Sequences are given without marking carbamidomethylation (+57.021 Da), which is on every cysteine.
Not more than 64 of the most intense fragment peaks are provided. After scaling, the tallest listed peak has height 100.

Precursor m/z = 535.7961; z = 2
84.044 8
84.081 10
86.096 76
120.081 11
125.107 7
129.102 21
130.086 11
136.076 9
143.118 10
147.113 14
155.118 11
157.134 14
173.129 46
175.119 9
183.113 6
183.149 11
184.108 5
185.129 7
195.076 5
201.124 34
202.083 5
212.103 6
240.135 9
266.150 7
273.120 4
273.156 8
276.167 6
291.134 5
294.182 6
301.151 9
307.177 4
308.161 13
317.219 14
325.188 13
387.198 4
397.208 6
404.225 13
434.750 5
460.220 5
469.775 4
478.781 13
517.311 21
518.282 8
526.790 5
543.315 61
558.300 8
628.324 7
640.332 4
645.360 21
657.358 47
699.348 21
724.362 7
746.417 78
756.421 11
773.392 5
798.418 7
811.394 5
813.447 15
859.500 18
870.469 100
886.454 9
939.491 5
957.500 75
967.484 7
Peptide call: LSGGVNPEGIK (99%)
Molecular formula: C46H79N13O16
Mass error: +0.8 ppm
Explained intensity: 59%
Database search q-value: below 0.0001
Order not fixed by the main ion series: P7-E8
Fragment ions: 147.113 is y1; 317.219 is y3; 543.315 is y5; 657.358 is y6; 756.421 is y7; 813.447 is y8; 870.469 is y9; 957.500 is y10; 201.124 is b2; 811.394 is b9; 129.102 is y1-H2O; 130.086 is y1-NH3; 640.332 is y6-NH3; 939.491 is y10-H2O; 183.113 is b2-H2O; 240.135 is b3-H2O; 173.129 is a2; 526.790 is precursor-H2O^2+; 184.108 is internal NP-CO; 202.083 is internal SGG; 212.103 is internal NP; 301.151 is internal SGGV; 397.208 is internal PEGI; 84.044 is E-H2O immonium; 84.081 is K-NH3 immonium; 86.096 is L/I immonium

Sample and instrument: The sample derives from Lathyrus oleraceus. Sample details: material: chloroplast membrane fraction; extract: sucrose gradient membrane fraction, in-gel tryptic digest. Protease for the digest: trypsin. The measurements were made on Orbitrap Eclipse.